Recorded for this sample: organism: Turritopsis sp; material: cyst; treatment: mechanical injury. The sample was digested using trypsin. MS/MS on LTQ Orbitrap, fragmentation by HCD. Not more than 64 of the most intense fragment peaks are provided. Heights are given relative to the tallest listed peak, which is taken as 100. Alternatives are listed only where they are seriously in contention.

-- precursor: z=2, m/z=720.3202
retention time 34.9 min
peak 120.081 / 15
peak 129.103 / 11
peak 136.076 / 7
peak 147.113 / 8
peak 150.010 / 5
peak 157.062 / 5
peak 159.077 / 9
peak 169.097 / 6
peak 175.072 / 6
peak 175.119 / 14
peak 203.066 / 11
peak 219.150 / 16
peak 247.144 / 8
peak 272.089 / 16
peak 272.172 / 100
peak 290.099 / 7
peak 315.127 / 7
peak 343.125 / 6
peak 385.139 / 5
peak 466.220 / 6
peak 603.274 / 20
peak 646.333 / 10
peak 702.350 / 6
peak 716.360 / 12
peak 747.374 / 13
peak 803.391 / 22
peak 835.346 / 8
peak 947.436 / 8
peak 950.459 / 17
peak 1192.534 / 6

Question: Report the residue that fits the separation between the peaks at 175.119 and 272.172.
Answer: The match is proline (P): gap 97.053, residue mass 97.053.

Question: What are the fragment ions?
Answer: y1 175.119, y2 272.172, y5 603.274, y6 716.360, y7 803.391, y8 950.459, b2 203.066, b3 290.099, b3-H2O 272.089, b4-H2O 343.125, a2 175.072, SA internal 159.077, imm F 120.081

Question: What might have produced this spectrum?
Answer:
1) SDSAEFSISEDPR [99%]

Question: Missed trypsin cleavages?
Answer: Missed cleavages: none.

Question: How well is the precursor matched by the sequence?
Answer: We calculate m/z 720.3179, so the error is +3.2 ppm.

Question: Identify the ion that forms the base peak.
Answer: The identity of the m/z 272.172 peak is y2: the last 2 residues (PR), charge 1+.

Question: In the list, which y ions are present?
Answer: y1, y2, y5, y6, y7 and y8.